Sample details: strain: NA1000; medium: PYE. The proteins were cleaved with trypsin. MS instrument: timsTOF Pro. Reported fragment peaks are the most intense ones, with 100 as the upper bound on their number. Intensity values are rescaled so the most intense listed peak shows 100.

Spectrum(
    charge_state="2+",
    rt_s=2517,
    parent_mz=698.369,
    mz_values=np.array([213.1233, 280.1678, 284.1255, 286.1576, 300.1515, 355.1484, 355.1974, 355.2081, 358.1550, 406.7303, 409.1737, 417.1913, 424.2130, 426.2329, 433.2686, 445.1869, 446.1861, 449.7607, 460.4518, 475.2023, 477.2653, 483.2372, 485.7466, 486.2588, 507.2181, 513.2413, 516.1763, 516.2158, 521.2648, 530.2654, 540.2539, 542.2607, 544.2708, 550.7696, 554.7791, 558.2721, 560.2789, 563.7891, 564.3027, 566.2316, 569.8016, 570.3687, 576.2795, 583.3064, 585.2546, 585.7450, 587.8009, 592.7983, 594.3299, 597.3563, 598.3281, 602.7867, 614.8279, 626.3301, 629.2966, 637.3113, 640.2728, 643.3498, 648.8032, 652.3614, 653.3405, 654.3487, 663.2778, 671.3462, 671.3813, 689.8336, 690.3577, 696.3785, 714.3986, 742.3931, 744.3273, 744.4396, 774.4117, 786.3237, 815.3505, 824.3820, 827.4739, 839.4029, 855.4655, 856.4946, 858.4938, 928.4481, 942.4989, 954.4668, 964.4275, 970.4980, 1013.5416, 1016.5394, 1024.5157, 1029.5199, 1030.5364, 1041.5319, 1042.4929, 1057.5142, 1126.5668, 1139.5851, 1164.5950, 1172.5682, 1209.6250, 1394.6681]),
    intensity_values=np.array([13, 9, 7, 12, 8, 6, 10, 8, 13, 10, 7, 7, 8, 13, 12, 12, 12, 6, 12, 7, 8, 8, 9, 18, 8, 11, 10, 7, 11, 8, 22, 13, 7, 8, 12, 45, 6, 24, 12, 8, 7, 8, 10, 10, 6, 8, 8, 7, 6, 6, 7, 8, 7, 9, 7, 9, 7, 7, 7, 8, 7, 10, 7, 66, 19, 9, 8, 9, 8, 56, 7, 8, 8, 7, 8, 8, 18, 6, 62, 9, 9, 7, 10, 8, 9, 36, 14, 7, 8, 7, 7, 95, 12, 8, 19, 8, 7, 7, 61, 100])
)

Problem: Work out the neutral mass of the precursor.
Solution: It comes to 1394.723 Da, via (m/z − 1.00728) × 2.

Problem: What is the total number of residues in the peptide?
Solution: Residue count: 14.

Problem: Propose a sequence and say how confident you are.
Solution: GHYSLLAIDAPAPA (near certain)

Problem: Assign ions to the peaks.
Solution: int(DAP) 284.13; y4 355.20; b3 358.16; y5 426.23; b4 445.19; b9^2 485.75; b10^2 521.26; b5-H2O 540.25; b5 558.27; b11^2 569.80; b6-H2O 653.34; y7 654.35; b6 671.35; b7 742.39; a8 827.47; b8 855.47; a9 942.50; b9 970.50; a10 1013.54; b10 1041.53; b12 1209.63

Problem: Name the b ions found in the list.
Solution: b3, b4, b5, b6, b7, b8, b9, b10, b11 and b12.

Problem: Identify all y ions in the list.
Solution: y4, y5 and y7.